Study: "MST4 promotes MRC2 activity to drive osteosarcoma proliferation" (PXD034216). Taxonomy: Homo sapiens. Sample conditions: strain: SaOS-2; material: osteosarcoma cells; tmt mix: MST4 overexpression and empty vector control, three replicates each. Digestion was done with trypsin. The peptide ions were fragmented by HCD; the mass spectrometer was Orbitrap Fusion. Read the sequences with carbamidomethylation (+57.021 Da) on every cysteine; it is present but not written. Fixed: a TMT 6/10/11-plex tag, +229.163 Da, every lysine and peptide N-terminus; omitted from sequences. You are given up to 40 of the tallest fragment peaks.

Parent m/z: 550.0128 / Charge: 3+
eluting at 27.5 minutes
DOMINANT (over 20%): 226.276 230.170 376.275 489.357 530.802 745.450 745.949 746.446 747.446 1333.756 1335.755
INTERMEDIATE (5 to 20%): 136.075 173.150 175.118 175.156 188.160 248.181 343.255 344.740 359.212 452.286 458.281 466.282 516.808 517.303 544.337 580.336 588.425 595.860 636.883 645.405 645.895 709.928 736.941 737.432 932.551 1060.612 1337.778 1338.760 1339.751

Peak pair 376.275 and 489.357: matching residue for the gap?
Between the peaks lies a gap of 113.082, matching leucine or isoleucine (L/I), for which the residue mass is 113.084.

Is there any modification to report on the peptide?
Negative.

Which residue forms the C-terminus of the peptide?
Lysine, symbol K.

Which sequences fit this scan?
EKSQEVLK [0.99]

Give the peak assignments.
230.170: whole tag | 359.212: b1 | 376.275: y1 | 466.282: b4^2 | 489.357: y2 | 530.802: b5^2 | 544.337: precursor-NH3^3 | 580.336: b6^2 | 588.425: y3 | 636.883: b7^2 | 645.405: y7^2 | 932.551: y6 | 1060.612: b5

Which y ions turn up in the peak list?
y1, y2, y3, y6 and y7.

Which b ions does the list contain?
b1, b4, b5, b6 and b7.

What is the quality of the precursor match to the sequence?
The calculated m/z equals 550.0131; accordingly, the error equals -0.6 ppm.

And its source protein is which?
Probable arginine--tRNA ligase, mitochondrial (RARS2, Q5T160), residues 274 to 281.